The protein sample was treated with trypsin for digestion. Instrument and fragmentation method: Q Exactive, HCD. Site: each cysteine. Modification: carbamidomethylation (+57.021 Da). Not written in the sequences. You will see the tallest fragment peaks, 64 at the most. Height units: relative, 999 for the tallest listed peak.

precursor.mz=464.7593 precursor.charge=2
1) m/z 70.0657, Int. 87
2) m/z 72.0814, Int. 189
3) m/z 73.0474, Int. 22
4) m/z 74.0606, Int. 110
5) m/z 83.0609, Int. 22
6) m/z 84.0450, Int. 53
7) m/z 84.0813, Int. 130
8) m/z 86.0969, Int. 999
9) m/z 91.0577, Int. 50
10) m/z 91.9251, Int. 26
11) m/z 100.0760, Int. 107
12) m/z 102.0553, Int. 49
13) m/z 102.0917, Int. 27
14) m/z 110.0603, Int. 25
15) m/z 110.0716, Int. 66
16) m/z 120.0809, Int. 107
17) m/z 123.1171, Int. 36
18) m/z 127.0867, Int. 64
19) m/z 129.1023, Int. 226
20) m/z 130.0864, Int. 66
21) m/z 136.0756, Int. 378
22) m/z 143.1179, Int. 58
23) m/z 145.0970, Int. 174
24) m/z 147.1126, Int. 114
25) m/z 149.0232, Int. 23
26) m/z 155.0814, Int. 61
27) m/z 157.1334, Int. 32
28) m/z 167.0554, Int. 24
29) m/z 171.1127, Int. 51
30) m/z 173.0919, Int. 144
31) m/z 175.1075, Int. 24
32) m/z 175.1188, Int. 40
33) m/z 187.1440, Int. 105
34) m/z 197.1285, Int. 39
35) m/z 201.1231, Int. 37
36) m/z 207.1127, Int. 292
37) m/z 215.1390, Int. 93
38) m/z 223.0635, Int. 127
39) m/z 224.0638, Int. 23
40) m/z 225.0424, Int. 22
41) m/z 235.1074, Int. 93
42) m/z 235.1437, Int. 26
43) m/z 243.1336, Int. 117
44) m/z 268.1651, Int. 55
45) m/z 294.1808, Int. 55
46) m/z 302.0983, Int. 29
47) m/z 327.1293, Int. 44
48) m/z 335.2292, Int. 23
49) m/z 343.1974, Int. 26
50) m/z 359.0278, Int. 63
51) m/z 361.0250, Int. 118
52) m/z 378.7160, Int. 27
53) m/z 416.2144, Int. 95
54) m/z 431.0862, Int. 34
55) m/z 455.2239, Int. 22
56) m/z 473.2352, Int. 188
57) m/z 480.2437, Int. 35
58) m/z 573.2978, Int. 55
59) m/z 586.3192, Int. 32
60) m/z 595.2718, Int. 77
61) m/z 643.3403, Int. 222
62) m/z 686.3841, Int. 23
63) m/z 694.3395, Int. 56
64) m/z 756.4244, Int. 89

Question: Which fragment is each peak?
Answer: 70.07 = immonium P; 74.06 = immonium T; 84.08 = immonium K-NH3; 86.10 = immonium L/I; 129.10 = y1-H2O; 130.09 = y1-NH3; 143.12 = int LG-CO; 145.10 = a2; 147.11 = y1; 155.08 = b2-H2O; 171.11 = int LG; 173.09 = b2; 187.14 = int TL-CO; 197.13 = int TL-H2O; 215.14 = int TL; 268.17 = b3-H2O; 327.13 = int GPGD; 343.20 = b4; 378.72 = y8²⁺; 416.21 = y4; 455.22 = y5-H2O; 473.24 = y5; 586.32 = y6; 643.34 = y7; 756.42 = y8

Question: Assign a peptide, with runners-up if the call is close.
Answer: ATLGIGPGDK 99%

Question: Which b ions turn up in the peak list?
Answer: b2 and b4.